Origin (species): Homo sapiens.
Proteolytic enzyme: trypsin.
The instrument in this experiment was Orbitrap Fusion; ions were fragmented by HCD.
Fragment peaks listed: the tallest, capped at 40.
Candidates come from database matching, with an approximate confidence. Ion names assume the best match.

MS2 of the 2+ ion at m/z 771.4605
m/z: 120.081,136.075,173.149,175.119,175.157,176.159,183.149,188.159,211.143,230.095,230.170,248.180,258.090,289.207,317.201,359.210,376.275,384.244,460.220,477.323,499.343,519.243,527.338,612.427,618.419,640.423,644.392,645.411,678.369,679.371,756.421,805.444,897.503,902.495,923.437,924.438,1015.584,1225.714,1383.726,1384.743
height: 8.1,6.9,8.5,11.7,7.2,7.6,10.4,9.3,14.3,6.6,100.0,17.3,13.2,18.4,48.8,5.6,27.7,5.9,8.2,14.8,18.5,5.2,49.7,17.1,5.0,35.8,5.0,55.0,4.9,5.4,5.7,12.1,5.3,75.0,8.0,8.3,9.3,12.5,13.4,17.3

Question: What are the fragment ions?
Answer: 376.28 [y1 +K[+229.1629]], 477.32 [y2 +T], 645.41 [y4 +PA], 805.44 [y5 +C[+57.0215]], 902.50 [y6 +P], 1015.58 [y7 +L], 1225.71 [y9 +PL], 317.20 [b1 +[+229.1629]-S], 527.34 [b3 +PL], 640.42 [b4 +L], 897.50 [b6 +PC[+57.0215]], 289.21 [a1], 499.34 [a3], 612.43 [a4], 183.15 [internal PL-28], 211.14 [internal PL], 230.10 [internal PC[+57.0215]-28], 258.09 [internal PC[+57.0215]], 230.17 [cleaved tag]

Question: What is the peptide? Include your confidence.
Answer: [+229.1629]-SPLLPC[+57.0215]PATK[+229.1629]
Confidence in the match: 0.99

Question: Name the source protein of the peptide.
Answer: Zinc finger protein 106 (ZNF106, Q9H2Y7), residues 452 to 461.

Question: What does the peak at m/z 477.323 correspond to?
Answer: You are looking at y2 at m/z 477.323, which corresponds to the last 2 residues (TK), charge 1+.